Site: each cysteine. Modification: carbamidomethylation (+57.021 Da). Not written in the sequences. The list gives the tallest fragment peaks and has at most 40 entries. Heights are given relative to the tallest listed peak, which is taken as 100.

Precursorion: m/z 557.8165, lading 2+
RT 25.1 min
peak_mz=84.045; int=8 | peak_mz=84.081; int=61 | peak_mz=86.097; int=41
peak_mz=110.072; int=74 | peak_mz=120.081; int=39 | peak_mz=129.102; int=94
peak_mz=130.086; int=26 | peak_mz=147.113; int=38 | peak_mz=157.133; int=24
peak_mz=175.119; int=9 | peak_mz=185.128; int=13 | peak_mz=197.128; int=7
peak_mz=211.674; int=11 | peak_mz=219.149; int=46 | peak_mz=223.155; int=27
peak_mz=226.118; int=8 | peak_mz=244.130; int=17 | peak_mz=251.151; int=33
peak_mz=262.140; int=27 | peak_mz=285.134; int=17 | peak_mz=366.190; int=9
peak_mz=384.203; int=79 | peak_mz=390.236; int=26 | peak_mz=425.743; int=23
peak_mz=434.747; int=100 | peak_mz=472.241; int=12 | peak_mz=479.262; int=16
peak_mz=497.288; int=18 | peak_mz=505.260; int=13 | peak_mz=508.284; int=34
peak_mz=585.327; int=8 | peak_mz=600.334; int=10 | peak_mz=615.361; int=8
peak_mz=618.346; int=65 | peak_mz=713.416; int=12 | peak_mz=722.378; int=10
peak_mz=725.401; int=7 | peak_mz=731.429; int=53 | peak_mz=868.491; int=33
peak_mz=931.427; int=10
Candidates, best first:
1. VFHILDKDK: 99%
Formula: C52H83N13O14
Theoretical neutral mass: 1113.6182 Da
Cleavages seen: 8 of 8
Protein: Parvalbumin alpha (Pvalb, P32848)
Protein positions: 47-55
Species: Mus musculus
Precursor neutral mass: 1113.618 Da
Order taken from the database: none
Ion assignments: 147.113: y1, 262.140: y2, 390.236: y3, 505.260: y4, 618.346: y5, 731.429: y6, 868.491: y7, 434.747: y7(2+), 508.284: y8(2+), 384.203: b3, 497.288: b4, 725.401: b6, 129.102: y1-H2O, 130.086: y1-NH3, 244.130: y2-H2O, 600.334: y5-H2O, 713.416: y6-H2O, 425.743: y7-H2O(2+), 366.190: b3-H2O, 219.149: a2, 223.155: internal HI-CO, 251.151: internal HI, 285.134: internal FH, 472.241: internal LDKD, 479.262: internal HILD, 84.081: K-NH3 immonium, 86.097: L/I immonium, 110.072: H immonium, 120.081: F immonium

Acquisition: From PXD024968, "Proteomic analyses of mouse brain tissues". Biological source: Mus musculus. Digest: trypsin. Peptides were fragmented with HCD and the spectra were recorded on Q Exactive HF.